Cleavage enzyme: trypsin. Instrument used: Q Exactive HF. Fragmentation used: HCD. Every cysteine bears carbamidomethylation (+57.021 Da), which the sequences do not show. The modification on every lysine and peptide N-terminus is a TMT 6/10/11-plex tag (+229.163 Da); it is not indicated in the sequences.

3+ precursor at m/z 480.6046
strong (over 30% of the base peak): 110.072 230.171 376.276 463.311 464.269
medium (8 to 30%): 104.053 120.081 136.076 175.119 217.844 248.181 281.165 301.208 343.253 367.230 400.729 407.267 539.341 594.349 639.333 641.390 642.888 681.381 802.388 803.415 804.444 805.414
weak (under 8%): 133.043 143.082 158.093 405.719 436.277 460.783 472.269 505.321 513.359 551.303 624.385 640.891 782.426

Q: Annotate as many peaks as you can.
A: 376.276 y1 +K, 463.311 y2 +S, 594.349 y3 +M, 681.381 y4 +S, 782.426 y5 +T, 301.208 b1 +A, 464.269 b2 +Y, 436.277 a2, 104.053 M immonium, 136.076 Y immonium, 230.171 tag ion

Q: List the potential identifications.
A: AYPPTSMSK (prob. 99%)